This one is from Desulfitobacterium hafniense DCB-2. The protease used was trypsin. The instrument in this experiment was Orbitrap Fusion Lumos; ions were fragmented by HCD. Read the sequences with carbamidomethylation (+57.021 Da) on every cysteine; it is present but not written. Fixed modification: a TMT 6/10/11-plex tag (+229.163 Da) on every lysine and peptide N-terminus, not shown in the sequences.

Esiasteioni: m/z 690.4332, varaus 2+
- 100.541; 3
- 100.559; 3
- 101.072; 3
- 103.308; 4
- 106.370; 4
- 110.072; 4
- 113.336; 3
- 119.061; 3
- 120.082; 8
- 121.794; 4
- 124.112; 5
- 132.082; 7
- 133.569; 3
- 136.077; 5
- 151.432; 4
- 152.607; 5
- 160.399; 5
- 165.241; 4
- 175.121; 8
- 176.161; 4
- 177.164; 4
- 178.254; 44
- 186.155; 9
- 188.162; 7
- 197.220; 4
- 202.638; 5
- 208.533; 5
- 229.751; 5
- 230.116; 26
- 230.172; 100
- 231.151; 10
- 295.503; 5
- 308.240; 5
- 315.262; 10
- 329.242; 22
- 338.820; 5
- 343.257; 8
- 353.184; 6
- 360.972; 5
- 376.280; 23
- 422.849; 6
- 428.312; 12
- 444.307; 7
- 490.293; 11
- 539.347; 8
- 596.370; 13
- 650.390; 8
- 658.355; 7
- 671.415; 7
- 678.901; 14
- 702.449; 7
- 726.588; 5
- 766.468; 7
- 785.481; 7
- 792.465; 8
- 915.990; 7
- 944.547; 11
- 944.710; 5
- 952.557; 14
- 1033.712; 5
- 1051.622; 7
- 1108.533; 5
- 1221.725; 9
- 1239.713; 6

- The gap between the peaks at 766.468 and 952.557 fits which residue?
  The difference is 186.089, which corresponds to tryptophan (W), residue mass 186.079.

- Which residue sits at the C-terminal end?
  K, that is, lysine.

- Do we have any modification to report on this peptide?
  No, none to report.

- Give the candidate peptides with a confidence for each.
  VVWGIGYK
Posterior probability: 0.99

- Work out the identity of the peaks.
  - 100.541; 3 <n/a>
- 100.559; 3 <n/a>
- 101.072; 3 <n/a>
- 103.308; 4 <n/a>
- 106.370; 4 <n/a>
- 110.072; 4 <n/a>
- 113.336; 3 <n/a>
- 119.061; 3 <n/a>
- 120.082; 8 <n/a>
- 121.794; 4 <n/a>
- 124.112; 5 <n/a>
- 132.082; 7 <n/a>
- 133.569; 3 <n/a>
- 136.077; 5 <immonium Y>
- 151.432; 4 <n/a>
- 152.607; 5 <n/a>
- 160.399; 5 <n/a>
- 165.241; 4 <n/a>
- 175.121; 8 <n/a>
- 176.161; 4 <n/a>
- 177.164; 4 <n/a>
- 178.254; 44 <n/a>
- 186.155; 9 <n/a>
- 188.162; 7 <n/a>
- 197.220; 4 <n/a>
- 202.638; 5 <n/a>
- 208.533; 5 <n/a>
- 229.751; 5 <n/a>
- 230.116; 26 <n/a>
- 230.172; 100 <cleaved tag>
- 231.151; 10 <n/a>
- 295.503; 5 <n/a>
- 308.240; 5 <n/a>
- 315.262; 10 <n/a>
- 329.242; 22 <b1>
- 338.820; 5 <n/a>
- 343.257; 8 <n/a>
- 353.184; 6 <n/a>
- 360.972; 5 <n/a>
- 376.280; 23 <y1>
- 422.849; 6 <n/a>
- 428.312; 12 <b2>
- 444.307; 7 <n/a>
- 490.293; 11 <n/a>
- 539.347; 8 <y2>
- 596.370; 13 <y3>
- 650.390; 8 <n/a>
- 658.355; 7 <n/a>
- 671.415; 7 <b4>
- 678.901; 14 <n/a>
- 702.449; 7 <n/a>
- 726.588; 5 <n/a>
- 766.468; 7 <y5>
- 785.481; 7 <n/a>
- 792.465; 8 <n/a>
- 915.990; 7 <n/a>
- 944.547; 11 <n/a>
- 944.710; 5 <n/a>
- 952.557; 14 <y6>
- 1033.712; 5 <n/a>
- 1051.622; 7 <y7>
- 1108.533; 5 <n/a>
- 1221.725; 9 <n/a>
- 1239.713; 6 <n/a>

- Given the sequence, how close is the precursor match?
  Expected m/z 690.4262; deviation +10.1 ppm.